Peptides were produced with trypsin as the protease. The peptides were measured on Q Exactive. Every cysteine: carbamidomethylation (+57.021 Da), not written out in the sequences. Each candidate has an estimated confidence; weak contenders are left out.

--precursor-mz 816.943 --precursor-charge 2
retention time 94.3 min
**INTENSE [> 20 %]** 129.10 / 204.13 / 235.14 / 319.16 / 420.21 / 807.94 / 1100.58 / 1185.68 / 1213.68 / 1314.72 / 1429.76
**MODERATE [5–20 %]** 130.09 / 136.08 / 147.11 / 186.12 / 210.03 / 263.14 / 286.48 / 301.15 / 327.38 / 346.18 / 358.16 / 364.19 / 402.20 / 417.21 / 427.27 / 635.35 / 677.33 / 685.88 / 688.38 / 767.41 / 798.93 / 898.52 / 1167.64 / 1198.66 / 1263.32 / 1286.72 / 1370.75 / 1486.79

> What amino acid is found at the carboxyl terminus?
Lysine, written K.

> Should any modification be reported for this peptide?
Yes - deamidation on N13.

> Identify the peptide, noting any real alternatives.
VYTAPRPLMALTN(+0.98)GK
Conf.: 0.99

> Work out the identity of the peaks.
y1 at 147.11; y2 at 204.13; y3 at 319.16; y4 at 420.21; y11 at 1198.66; y12²⁺ at 635.35; y13 at 1370.75; y13²⁺ at 685.88; y14²⁺ at 767.41; b2 at 263.14; b3 at 364.19; b6 at 688.38; b8 at 898.52; b10 at 1100.58; b11 at 1213.68; b12 at 1314.72; b13 at 1429.76; y1-H2O at 129.10; y1-NH3 at 130.09; y2-H2O at 186.12; y3-H2O at 301.15; y4-H2O at 402.20; b3-H2O at 346.18; b4-H2O at 417.21; a2 at 235.14; a11 at 1185.68; p-H2O²⁺ at 807.94; immonium Y at 136.08

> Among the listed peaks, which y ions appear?
y1, y2, y3, y4, y11, y12, y13 and y14.

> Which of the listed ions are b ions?
b2, b3, b6, b8, b10, b11, b12 and b13.

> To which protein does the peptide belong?
Enoyl-CoA hydratase/isomerase domain-containing protein (C3747_85g224, A0A2V2WJM7, Trypanosoma cruzi), residues 376 to 390 (shared; other genes: 3).